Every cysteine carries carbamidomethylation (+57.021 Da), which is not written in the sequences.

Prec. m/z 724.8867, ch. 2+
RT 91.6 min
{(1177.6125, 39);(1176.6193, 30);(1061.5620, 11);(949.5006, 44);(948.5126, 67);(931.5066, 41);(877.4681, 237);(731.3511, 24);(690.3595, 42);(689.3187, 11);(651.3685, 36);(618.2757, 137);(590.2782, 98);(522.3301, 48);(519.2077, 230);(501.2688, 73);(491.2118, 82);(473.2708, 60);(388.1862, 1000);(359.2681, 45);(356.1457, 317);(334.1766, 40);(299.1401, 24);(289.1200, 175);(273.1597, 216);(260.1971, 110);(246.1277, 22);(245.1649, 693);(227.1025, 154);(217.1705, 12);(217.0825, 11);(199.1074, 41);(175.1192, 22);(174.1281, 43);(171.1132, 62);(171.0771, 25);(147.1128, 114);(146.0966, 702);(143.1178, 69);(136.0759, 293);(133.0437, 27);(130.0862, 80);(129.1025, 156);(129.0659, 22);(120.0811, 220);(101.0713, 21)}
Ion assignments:
mz,ion
147.1128,y1 +K
260.1971,y2 +L
359.2681,y3 +V
522.3301,y4 +Y
651.3685,y5 +E
877.4681,y7 +PE
948.5126,y8 +A
1176.6193,y10 +DL
273.1597,b2 +[+26.0157]-VF
388.1862,b3 +D
501.2688,b4 +L
129.1025,y1-18
130.0862,y1-17
245.1649,a2
199.1074,internal PE-28
227.1025,internal PE
356.1457,internal PEE
519.2077,internal PEEY
618.2757,internal PEEYV
120.0811,Imm-F
136.0759,Imm-Y
1177.6125,y10 13C
Putative IDs:
- [+26.0157]-VFDLAPEEYVLK [probable]
PTMs: an acetaldehyde adduct on the N-terminus; Calculated mass: 1447.7599 Da; Error: -0.7 ppm; Cleavages seen: 9 of 11; Order not fixed by the main ion series: V1-F2, P6-E7

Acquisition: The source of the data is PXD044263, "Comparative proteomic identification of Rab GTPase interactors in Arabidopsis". The sample was prepared from Arabidopsis thaliana. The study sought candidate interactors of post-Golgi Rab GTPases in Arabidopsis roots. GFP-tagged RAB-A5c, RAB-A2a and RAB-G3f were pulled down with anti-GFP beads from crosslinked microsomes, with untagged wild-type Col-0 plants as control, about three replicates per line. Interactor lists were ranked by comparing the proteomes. Conditions of this sample: strain: Col-0; material: roots; treatment: naphthyl acetic acid; dose: 5 µM; time: 3 days after treatment (17 days growth); medium: 0.3x Murashige and Skoog, 1% sucrose, liquid; extract: anti-GFP co-immunoprecipitation of crosslinked microsomes. Enzyme used for proteolysis: trypsin. Which instrument? Q Exactive.